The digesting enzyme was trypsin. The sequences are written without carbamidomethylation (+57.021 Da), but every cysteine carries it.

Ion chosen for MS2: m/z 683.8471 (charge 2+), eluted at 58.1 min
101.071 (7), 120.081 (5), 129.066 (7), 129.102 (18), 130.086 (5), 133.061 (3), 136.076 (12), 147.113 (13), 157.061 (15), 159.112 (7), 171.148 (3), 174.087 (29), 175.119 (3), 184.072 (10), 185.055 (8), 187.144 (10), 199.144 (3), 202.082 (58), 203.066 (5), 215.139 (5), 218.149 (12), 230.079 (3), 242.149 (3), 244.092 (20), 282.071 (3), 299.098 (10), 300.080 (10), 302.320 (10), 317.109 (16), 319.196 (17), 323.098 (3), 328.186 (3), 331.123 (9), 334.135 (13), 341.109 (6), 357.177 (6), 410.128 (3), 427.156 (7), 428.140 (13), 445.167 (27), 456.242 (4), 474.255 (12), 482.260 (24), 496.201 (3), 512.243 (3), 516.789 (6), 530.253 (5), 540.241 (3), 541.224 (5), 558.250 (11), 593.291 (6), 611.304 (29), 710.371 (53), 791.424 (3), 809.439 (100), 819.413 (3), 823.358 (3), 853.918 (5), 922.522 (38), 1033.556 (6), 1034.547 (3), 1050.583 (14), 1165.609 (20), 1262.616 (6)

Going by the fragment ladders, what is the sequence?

The precursor at m/z 683.8471 with charge 2+ has a neutral mass of 1365.680 Da.

y ions: C-terminus first, starting mass water plus a proton (19.018):
y1 147.113: +128.095 = K
y2 218.149: +71.036 = A
y3 319.196: +101.047 = T
y4 482.260: +163.064 = Y
y5 611.304: +129.044 = E
y6 710.371: +99.067 = V
y7 809.439: +99.068 = V
y8 922.522: +113.083 = L/I
y9 1050.583: +128.061 = Q
y10 1165.609: +115.026 = D
Gap from the last y ion to MH+: 201.08 = a gap that fits N + S (order open)

Starting from a proton (1.007), the b series reads from the N-terminus:
b2 202.082: +201.075 = a gap that fits N + S (order open)
b3 317.109: +115.027 = D
b4 445.167: +128.058 = Q
b5 558.250: +113.083 = L/I

Reading, N- to C-terminus: <201.075>DQLVVEYTAK (unresolved stretches are given as masses). Any L could be I.

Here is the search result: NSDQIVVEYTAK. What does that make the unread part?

NS accounts for the 201.075 gap (calc. 201.075).
The whole peptide comes to 1365.678 Da, against 1365.680 measured.

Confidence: high
Peak identities:
y(7)	809.44
b(2)	202.08
y(6)	710.37
y(8)	922.52
y(5)	611.30
a(2)	174.09
b(4)	445.17
y(4)	482.26
y(10)	1165.61
internal DQ	244.09
y(1)-H2O	129.10
y(3)	319.20
b(3)	317.11
y(9)	1050.58
y(1)	147.11
b(4)-NH3	428.14
y(2)	218.15
immonium Y	136.08
b(5)	558.25
b(3)-NH3	300.08
b(2)-H2O	184.07
b(3)-H2O	299.10
internal SDQ	331.12
b(2)-NH3	185.06
immonium Q	101.07
b(4)-H2O	427.16
y(9)-NH3	1033.56
internal DQI	357.18
y(5)-H2O	593.29
y(9)-H2O^2	516.79
b(5)-NH3	541.22
internal SD	203.07
y(1)-NH3	130.09
a(5)	530.25
internal DQIV	456.24
internal QI	242.15
internal VV	199.14
y(7)-H2O	791.42
internal VVE	328.19
internal VV-CO	171.15
b(5)-H2O	540.24